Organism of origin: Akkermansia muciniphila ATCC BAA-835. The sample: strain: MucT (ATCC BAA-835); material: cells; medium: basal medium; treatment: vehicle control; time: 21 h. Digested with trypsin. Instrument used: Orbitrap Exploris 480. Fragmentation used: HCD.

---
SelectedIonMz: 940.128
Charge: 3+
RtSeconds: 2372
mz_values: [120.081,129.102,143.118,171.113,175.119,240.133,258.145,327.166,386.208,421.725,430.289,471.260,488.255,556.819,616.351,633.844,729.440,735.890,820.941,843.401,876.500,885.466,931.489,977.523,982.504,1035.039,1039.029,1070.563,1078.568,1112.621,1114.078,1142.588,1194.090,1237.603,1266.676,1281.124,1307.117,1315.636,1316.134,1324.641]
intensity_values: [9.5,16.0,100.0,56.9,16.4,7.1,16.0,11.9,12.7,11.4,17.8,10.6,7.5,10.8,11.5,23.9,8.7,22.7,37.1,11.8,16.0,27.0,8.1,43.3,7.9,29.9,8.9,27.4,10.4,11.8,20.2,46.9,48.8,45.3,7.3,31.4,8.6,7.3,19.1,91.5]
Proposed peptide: AVSSSCGSADALEGLGFPLDVAPEDVRR
How sure: 99%
Alternatives: -
Formula: C119H192N34O43S | Monoisotopic mass: 2817.3603 Da | Explained intensity: 85% | Cleavages seen: 18 of 27 | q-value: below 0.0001 | Protein: Anthranilate phosphoribosyltransferase (trpD, B2ULG6) | Observed mass: 2817.362 Da | Order not shown by the fragments: A1-V2, A11-L12, G14-L15, G16-F17, P18-D20, P23-D25, V26-R27
Fragment annotation:
mz,ion
120.081,F immonium
143.118,a2
171.113,b2
175.119,y1
240.133,b3-H2O
258.145,b3
327.166,b4-H2O
386.208,y6²⁺
421.725,y7²⁺
430.289,y3
471.260,y8²⁺
633.844,y11²⁺
735.890,y13²⁺
820.941,y15²⁺
885.466,y16²⁺
977.523,y18²⁺
1035.039,y19²⁺
1070.563,y20²⁺
1114.078,y21²⁺
1142.588,y22²⁺
1194.090,y23²⁺
1237.603,y24²⁺
1266.676,y11
1281.124,y25²⁺
1315.636,y26-H2O²⁺
1316.134,y26-NH3²⁺
1324.641,y26²⁺